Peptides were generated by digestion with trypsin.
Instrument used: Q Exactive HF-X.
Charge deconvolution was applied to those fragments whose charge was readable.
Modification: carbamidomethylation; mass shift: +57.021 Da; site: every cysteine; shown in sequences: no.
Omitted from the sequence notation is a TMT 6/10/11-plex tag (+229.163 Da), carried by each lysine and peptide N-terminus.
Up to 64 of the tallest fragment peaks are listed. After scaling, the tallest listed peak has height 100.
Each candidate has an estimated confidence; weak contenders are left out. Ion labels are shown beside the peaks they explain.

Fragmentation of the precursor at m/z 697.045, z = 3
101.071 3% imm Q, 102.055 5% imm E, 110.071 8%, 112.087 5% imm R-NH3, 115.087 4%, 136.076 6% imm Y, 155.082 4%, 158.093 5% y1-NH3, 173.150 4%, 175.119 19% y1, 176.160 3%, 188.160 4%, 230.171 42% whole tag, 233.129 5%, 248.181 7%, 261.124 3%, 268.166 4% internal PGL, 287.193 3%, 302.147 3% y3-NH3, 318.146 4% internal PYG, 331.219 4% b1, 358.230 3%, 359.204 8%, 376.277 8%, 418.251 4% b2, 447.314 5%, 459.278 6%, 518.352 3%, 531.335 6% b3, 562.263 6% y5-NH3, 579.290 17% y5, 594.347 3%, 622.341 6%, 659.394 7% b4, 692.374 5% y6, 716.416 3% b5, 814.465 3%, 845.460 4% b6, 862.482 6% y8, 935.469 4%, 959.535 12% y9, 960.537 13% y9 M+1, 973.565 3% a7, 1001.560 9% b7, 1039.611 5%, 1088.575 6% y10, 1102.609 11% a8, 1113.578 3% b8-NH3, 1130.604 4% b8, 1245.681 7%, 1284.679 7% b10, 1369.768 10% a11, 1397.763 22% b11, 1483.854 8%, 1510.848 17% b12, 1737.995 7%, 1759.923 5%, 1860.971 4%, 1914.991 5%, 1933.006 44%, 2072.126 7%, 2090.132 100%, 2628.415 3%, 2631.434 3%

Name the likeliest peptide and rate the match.
1. TSLQGEREPGLLPYGSR | very high, 99%

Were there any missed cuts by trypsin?
Total missed: 1 (after R7).

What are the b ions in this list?
b1, b2, b3, b4, b5, b6, b7, b8, b10, b11 and b12.

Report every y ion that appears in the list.
y1, y5, y6, y8, y9 and y10.